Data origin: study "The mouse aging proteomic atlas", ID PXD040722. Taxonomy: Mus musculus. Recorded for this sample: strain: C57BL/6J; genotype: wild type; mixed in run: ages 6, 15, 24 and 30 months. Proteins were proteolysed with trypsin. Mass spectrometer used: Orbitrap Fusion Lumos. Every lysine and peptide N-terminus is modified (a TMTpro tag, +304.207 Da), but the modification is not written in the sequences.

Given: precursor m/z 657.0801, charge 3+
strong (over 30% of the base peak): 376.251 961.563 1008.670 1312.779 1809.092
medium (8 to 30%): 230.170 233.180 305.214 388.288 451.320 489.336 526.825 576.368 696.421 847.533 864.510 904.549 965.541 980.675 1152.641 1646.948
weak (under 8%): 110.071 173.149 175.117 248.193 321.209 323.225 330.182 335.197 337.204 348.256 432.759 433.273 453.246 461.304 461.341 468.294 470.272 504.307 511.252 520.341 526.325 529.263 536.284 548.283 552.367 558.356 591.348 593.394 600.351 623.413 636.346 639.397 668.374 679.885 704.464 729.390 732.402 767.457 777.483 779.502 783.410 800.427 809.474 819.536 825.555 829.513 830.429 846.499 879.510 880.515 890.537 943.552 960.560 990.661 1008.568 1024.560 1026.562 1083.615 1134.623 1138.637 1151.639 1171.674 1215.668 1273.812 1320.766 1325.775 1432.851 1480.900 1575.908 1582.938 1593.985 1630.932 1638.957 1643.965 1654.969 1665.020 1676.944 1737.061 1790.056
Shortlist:
- AISKPPAGSTK, 99%
Formula: C70[13C]21H156N16[15N]6O24 | Bonds covered: 10 of 10 | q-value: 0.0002 | From protein: Proto-oncogene vav (Vav1, P27870) | Location: 772-782 | Observed mass: 1968.218 Da | Order not shown by the fragments: none
Marked peaks: 451.320 [y1] | 552.367 [y2] | 639.397 [y3] | 696.421 [y4] | 767.457 [y5] | 864.510 [y6] | 432.759 [y6++] | 961.563 [y7] | 1480.900 [y9] | 1593.985 [y10] | 376.251 [b1] | 489.336 [b2] | 576.368 [b3] | 1008.670 [b4] | 1273.812 [b7] | 846.499 [y6-H2O] | 943.552 [y7-H2O] | 558.356 [b3-H2O] | 990.661 [b4-H2O] | 348.256 [a1] | 461.341 [a2] | 980.675 [a4] | 511.252 [internal-PPAGST] | 305.214 [tag ion]